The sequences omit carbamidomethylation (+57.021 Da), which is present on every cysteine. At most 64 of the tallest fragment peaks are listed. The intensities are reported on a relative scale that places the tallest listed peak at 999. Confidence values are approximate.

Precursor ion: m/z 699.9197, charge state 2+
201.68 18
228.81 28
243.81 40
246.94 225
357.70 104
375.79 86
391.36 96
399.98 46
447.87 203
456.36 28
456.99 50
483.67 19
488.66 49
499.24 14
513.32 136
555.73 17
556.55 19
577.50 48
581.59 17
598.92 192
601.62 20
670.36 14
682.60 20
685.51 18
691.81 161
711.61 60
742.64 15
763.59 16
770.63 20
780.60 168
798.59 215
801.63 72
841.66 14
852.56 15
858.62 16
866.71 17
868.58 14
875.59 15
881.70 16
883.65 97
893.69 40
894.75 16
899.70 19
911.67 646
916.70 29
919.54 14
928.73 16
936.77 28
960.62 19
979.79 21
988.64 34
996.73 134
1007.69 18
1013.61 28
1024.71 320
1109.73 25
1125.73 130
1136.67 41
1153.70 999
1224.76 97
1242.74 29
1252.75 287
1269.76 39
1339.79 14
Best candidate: RGVVADLSLIEVK (99%)
Error: +0.5 ppm
Intensity explained: 64%
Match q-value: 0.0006
Source protein: Microtubule-associated protein (MAP2, A0A6J0SJ26)
Assignments:
y4+	488.66
y7+	801.63
y8+	916.70
y12+	1242.74
b7+	711.61
b8+	798.59
b8++	399.98
b9+	911.67
b9++	456.36
b10+	1024.71
b11+	1153.70
b11++	577.50
b12+	1252.75
b8-H2O+	780.60
b9-H2O+	893.69
b11-NH3+	1136.67
a9+	883.65
a10+	996.73
a11+	1125.73
y12-H2O+ or a12+	1224.76

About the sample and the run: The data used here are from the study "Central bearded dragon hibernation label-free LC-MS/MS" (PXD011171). Taxonomy: Pogona vitticeps. The proteins underwent trypsin digestion. Instrument of acquisition: Orbitrap Fusion Lumos. Expect fragment mass errors of up to 0.5 m/z.